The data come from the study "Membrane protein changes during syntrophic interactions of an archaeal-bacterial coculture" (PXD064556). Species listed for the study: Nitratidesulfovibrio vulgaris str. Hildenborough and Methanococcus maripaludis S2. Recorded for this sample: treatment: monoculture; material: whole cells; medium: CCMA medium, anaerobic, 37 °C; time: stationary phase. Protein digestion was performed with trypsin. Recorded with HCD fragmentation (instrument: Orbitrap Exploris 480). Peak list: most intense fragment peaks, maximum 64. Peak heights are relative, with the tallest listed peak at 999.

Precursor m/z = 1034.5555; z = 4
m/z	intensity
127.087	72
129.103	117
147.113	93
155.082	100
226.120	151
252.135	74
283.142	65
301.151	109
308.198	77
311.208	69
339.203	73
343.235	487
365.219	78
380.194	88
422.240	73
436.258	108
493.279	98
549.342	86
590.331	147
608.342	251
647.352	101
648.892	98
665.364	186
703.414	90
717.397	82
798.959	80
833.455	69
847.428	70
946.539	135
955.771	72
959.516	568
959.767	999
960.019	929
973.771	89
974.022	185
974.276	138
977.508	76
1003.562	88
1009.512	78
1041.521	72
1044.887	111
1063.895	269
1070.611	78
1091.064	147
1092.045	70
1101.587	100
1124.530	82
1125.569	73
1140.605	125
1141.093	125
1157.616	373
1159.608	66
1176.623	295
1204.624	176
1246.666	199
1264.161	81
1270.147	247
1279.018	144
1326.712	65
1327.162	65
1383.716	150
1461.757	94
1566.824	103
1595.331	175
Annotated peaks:
m/z 129.10: y1-H2O
m/z 147.11: y1
m/z 155.08: b2-H2O
m/z 226.12: b3-H2O
m/z 252.14: int GPP
m/z 283.14: b4-H2O
m/z 301.15: b4
m/z 308.20: int PPL
m/z 339.20: int LGPA
m/z 343.24: y3
m/z 365.22: int GPPL
m/z 380.19: b5-H2O
m/z 436.26: int PLGPA
m/z 549.34: int PLGPAI
m/z 590.33: b7-H2O
m/z 608.34: b7
m/z 647.35: b8-H2O
m/z 665.36: b8
m/z 717.40: y7
m/z 833.46: b10
m/z 946.54: b11
m/z 973.77: y37++++
m/z 974.02: y37++++ isotope
m/z 974.28: y37++++ 2nd isotope
m/z 977.51: y17++
m/z 1003.56: b12
m/z 1009.51: y9
m/z 1041.52: y18++
m/z 1044.89: y28+++
m/z 1063.90: y29+++
m/z 1091.06: y19++
m/z 1101.59: y30+++
m/z 1124.53: y10
m/z 1140.61: y20++
m/z 1157.62: y32+++
m/z 1176.62: y33+++
m/z 1204.62: y21++
m/z 1246.67: y35+++
m/z 1270.15: y22++
m/z 1279.02: y36+++
m/z 1383.72: y24++
m/z 1461.76: y26++
m/z 1566.82: y28++
m/z 1595.33: y29++
Best match: ATAGPPLGPAIGPLGVNIMQVVQKINNMTKDYEGMSVPVK 99%
Elemental formula: C183H304N48O54S3
Mass error: +6.0 ppm
Protein's organism: Methanococcus maripaludis